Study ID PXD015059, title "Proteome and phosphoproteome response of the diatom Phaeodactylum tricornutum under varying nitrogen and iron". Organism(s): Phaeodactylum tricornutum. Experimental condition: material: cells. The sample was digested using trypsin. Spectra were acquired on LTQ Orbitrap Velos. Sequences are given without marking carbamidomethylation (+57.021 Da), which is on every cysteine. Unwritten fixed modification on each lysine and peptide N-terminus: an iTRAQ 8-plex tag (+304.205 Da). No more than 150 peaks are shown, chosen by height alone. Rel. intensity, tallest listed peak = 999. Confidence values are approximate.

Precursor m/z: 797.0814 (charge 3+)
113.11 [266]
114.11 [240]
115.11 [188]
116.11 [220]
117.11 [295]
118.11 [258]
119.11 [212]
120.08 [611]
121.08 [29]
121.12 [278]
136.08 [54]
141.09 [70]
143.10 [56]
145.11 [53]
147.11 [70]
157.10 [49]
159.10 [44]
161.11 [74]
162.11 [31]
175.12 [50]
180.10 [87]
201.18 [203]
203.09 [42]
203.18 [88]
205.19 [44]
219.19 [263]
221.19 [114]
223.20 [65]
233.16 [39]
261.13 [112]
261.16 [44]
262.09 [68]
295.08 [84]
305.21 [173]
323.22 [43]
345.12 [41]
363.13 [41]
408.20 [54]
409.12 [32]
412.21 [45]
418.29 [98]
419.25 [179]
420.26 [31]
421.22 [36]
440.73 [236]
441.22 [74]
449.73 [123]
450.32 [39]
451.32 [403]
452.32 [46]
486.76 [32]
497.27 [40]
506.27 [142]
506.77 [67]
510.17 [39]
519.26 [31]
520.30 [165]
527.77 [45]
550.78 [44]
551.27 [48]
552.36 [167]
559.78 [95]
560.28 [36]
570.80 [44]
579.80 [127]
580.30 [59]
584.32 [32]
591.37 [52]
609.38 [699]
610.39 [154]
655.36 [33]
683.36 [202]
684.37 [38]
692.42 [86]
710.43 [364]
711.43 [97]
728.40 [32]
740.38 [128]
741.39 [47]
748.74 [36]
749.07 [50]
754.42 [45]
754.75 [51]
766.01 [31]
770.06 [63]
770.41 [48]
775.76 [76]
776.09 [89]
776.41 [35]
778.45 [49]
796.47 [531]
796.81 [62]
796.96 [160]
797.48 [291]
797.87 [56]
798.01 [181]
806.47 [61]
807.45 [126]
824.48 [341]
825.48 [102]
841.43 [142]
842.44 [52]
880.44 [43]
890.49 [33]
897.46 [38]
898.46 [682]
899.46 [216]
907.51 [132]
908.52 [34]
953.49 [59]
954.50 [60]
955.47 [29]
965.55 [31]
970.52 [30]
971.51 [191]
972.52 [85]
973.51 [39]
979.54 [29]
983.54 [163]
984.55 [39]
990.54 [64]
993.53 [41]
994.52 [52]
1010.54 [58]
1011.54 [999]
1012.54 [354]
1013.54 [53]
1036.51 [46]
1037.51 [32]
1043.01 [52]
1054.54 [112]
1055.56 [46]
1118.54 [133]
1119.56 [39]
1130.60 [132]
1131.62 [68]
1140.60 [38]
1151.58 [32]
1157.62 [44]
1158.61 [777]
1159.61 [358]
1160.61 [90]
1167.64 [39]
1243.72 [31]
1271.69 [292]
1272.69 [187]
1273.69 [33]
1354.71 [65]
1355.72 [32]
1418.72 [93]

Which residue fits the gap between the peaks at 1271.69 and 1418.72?
A difference of 147.03 is observed; it matches methionine (M) with oxidation, residue mass 147.04.

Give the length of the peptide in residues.
It contains 16 residues.

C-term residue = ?
Residue: lysine (K).

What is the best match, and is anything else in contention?
1. NTYGTGLFLM[Oxidation]M[Oxidation]NTGTK (very high)

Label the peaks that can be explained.
y1 +K (451.32); y2 +T (552.36); y3 +G (609.38); y4 +T (710.43); y5 +N (824.48); y6 +M[Oxidation] (971.51); y7 +M[Oxidation] (1118.54); y7 2+ (559.78); b1 +N (419.25); b2 +T (520.30); b3 +Y (683.36); b4 +G (740.38); b5 +T (841.43); b6 +G (898.46); b7 +L (1011.54); b8 +F (1158.61); b9 +L (1271.69); b10 +M[Oxidation] (1418.72); y3-H2O (591.37); y4-H2O (692.42); y5-H2O (806.47); y5-NH3 (807.45); y6-CH4SO (907.51); y6-H2O (953.49); y7-CH4SO (1054.54); y7-H2O 2+ (550.78); y8-CH4SO (1167.64); b6-H2O (880.44); b7-H2O (993.53); b7-NH3 (994.52); b8-H2O (1140.60); a3 (655.36); a7 (983.54); a8 (1130.60); internal LF-CO (233.16); internal LM[Oxidation] (261.13); internal LF (261.16); internal M[Oxidation]N (262.09); internal M[Oxidation]M[Oxidation] (295.08); internal M[Oxidation]NT-H2O (345.12); internal M[Oxidation]NT (363.13); internal M[Oxidation]M[Oxidation]N (409.12); internal M[Oxidation]M[Oxidation]NT (510.17); Y immonium (136.08); cleaved tag (305.21); tag reporter (113.11); tag reporter (114.11); tag reporter (115.11); tag reporter (116.11); tag reporter (117.11); tag reporter (118.11); tag reporter (119.11); tag reporter (121.12); b1 isotope (420.26); y1 isotope (452.32); y7 2+ isotope (560.28); y3 isotope (610.39); y4 isotope (711.43); b4 isotope (741.39); y5 isotope (825.48); b5 isotope (842.44); b6 isotope (899.46); y6-H2O isotope (954.50); y6 isotope (972.52); y6 2nd isotope (973.51); a7 isotope (984.55); b7 isotope (1012.54); b7 2nd isotope (1013.54); b8 isotope (1159.61); b8 2nd isotope (1160.61); b9 isotope (1272.69); b9 2nd isotope (1273.69)

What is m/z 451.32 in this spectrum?
The peak at m/z 451.32 comes from y1, that is, the last residue (K), charge 1+.

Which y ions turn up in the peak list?
y1, y2, y3, y4, y5, y6 and y7.

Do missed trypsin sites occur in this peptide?
None were missed.

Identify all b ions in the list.
b1, b2, b3, b4, b5, b6, b7, b8, b9 and b10.